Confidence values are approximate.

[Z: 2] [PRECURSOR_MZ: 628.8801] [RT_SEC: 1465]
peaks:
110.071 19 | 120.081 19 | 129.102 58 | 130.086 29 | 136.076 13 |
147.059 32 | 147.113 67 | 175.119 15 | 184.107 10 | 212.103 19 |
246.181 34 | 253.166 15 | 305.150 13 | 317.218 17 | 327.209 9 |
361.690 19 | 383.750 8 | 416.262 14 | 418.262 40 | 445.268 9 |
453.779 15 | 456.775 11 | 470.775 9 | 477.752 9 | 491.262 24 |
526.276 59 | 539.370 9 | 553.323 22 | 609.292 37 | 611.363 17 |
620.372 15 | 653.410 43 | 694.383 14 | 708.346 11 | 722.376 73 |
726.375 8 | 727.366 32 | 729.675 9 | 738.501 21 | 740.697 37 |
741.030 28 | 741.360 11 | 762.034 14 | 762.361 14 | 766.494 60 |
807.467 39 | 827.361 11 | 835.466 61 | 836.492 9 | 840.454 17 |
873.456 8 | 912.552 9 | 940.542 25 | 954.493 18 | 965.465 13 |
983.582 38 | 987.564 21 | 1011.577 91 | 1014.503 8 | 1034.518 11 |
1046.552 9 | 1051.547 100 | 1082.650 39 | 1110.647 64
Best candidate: LRGVLNIC[+71.0371]AVK
Match confidence: 90%
PTMs: propionamide on C8
Mass error: +1.7 ppm
Explained intensity: 42%
Cleavages seen: 7 of 10
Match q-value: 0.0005
Source protein: Chaperonin GroEL (groEL, B2UKV8)
Location: 266-276
Organism: Akkermansia muciniphila
Precursor neutral mass: 1255.746 Da
Identified fragments: y(1) at 147.113, y(2) at 246.181, y(3) at 317.218, y(4) at 491.262, y(9) at 987.564, b(5) at 539.370, b(6) at 653.410, b(7) at 766.494, b(7)++ at 383.750, b(8) at 940.542, b(8)++ at 470.775, b(9) at 1011.577, b(10) at 1110.647, y(1)-H2O at 129.102, y(1)-NH3 at 130.086, b(2)-NH3 at 253.166, a(7) at 738.501, a(9) at 983.582, a(10) at 1082.650, parent-NH3++ at 620.372

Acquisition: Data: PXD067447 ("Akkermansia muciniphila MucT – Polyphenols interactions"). The origin of the sample is Akkermansia muciniphila ATCC BAA-835. Protease: trypsin. Note that the data were acquired on Orbitrap Exploris 480 with HCD fragmentation.